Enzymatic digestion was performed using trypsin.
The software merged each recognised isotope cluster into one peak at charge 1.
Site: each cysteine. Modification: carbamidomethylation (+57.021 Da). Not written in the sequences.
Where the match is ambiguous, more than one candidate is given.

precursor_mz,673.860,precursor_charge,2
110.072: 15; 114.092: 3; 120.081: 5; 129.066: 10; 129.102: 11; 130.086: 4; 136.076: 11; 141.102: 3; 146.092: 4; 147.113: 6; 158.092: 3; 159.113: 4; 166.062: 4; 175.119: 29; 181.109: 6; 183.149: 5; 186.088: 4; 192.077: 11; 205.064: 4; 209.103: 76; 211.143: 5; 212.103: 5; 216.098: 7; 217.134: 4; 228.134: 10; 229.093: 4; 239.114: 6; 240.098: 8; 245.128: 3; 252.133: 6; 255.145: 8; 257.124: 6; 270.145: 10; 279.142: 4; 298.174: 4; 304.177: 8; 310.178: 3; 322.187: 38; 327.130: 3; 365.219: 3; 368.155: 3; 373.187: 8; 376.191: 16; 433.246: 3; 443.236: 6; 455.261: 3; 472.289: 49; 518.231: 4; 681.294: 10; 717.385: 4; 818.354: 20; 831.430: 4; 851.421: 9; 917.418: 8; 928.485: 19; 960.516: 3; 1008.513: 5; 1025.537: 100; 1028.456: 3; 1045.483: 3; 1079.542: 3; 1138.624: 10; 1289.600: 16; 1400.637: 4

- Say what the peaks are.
  y1 = 175.12; y7 = 717.39; y8 = 831.43; y9 = 928.49; y10 = 1025.54; y11 = 1138.62; b2 = 209.10; b3 = 322.19; y1-NH3 = 158.09; y10-NH3 = 1008.51; b3-H2O = 304.18; a2 = 181.11; internal LP-CO = 183.15; internal NA = 186.09; internal LP = 211.14; internal PN = 212.10; internal NAA = 257.12; Imm-H = 110.07

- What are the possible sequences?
  AHLPPNAATALDR
Probability: 0.99
Next best: none close

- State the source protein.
  Protein purity of essence isoform X1 (LOC118262946, A0A9R0DUV4, Spodoptera frugiperda), residues 1201 to 1213; it is shared, with other genes numbering 1.

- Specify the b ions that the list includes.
  b2 and b3.